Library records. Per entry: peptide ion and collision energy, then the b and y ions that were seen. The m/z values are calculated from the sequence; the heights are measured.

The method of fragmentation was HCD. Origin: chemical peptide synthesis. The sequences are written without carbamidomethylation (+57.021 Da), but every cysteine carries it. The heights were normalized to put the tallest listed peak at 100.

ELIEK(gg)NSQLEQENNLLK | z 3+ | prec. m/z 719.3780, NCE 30
147.113 37 y1
243.134 100 b2
260.197 23 y2
356.218 9 b3
373.281 11 y3
485.261 21 b4
487.324 11 y4
601.367 28 y5
730.409 52 y6
836.437 28 y13²⁺
841.441 39 b6
858.468 80 y7
900.958 18 y14²⁺
928.473 6 b7
957.500 24 y15²⁺
987.511 86 y8
1056.532 9 b8
1100.595 52 y9
1228.653 8 y10
1315.685 13 y11
1429.728 8 y12

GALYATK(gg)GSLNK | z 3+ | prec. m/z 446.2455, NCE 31
129.066 30 b2
147.113 24 y1
242.150 32 b3
261.156 30 y2
374.240 13 y3
380.719 17 y6²⁺
405.213 5 b4
431.243 47 y7²⁺
461.272 14 y4
466.762 38 y8²⁺
518.293 100 y5
548.293 40 y9²⁺
577.298 2 b6
604.835 6 y10²⁺
760.431 33 y6
861.479 44 y7
932.516 50 y8
1095.579 7 y9

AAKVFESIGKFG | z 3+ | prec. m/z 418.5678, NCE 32
143.081 13 b2
223.108 36 y2
261.158 3 y5²⁺
271.176 12 b3
351.203 20 y3
370.245 28 b4
408.224 100 y4
517.313 25 b5
521.308 17 y5
608.340 17 y6
646.356 12 b6
733.388 12 b7
737.383 3 y7
983.520 4 y9

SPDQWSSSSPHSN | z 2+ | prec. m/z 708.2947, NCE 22
133.061 2 y1
185.092 10 b2
220.093 8 y2
300.119 20 b3
357.152 11 y3
428.178 61 b4
454.204 51 y4
494.710 2 y9²⁺
541.237 34 y5
558.739 7 y10²⁺
598.752 44 b11²⁺
614.257 64 b5
616.252 16 y11²⁺
628.269 28 y6
642.268 62 b12²⁺
664.779 27 y12²⁺
701.289 24 b6
715.301 46 y7
788.321 8 b7
802.333 100 y8
875.353 12 b8
962.385 14 b9
988.412 59 y9
1116.470 10 y10
1196.497 6 b11
1231.497 11 y11

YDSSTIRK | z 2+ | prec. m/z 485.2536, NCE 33
147.113 30 y1
279.098 35 b2
303.214 5 y2
346.208 15 y6²⁺
403.722 13 y7²⁺
416.298 6 y3
517.346 17 y4
604.378 24 y5
691.410 100 y6
806.437 71 y7
823.394 6 b7

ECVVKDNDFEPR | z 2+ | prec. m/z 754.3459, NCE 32
175.119 7 y1
272.172 100 y2
290.081 65 b2
389.149 49 b3
401.214 5 y3
488.217 6 b4
510.741 20 y8²⁺
548.283 43 y4
560.275 12 y9²⁺
609.809 8 y10²⁺
663.310 8 y5
689.825 14 y11²⁺
731.339 6 b6
777.353 38 y6
845.382 1 b7
892.380 77 y7
960.409 8 b8
1020.474 91 y8
1107.478 1 b9
1119.543 60 y9
1218.611 22 y10
1236.520 5 b10

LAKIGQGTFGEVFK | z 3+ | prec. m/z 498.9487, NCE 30
147.113 34 y1
185.128 19 b2
197.128 7 y3²⁺
294.181 40 y2
306.197 3 b6²⁺
313.223 11 b3
334.708 7 b7²⁺
363.695 13 y6²⁺
393.250 21 y3
426.307 31 b4
483.329 22 b5
487.277 25 b10²⁺
522.292 9 y4
579.314 100 y5
611.388 17 b6
668.409 22 b7
726.382 88 y6
769.457 19 b8
827.430 15 y7
884.451 38 y8

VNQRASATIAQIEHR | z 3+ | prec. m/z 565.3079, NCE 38
156.593 3 y2²⁺
175.119 46 y1
214.119 5 b2
277.656 4 y4²⁺
285.161 1 b5²⁺
312.178 73 y2
328.677 2 b6²⁺
341.685 3 y5²⁺
364.196 2 b7²⁺
377.204 8 y6²⁺
414.720 8 b8²⁺
433.746 2 y7²⁺
441.220 43 y3
471.262 2 b9²⁺
498.278 7 b4
554.305 62 y4
569.315 4 b5
656.347 9 b6
682.363 63 y5
727.385 30 b7
740.903 4 y13²⁺
753.400 100 y6
760.402 1 b14²⁺
797.924 13 y14²⁺
828.432 80 b8
866.484 15 y7
941.516 16 b9
967.532 5 y8
1012.553 15 b10
1140.612 6 b11

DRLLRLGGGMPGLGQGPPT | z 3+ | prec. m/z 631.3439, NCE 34
120.066 2 y1
217.118 44 y2
272.135 3 b2
314.171 100 y3
371.193 14 y4
469.780 2 b9²⁺
535.300 17 b10²⁺
612.338 38 b12²⁺
668.880 31 b13²⁺
697.390 30 b14²⁺
761.420 40 b15²⁺
789.930 90 b16²⁺
823.431 2 y9
838.457 2 b17²⁺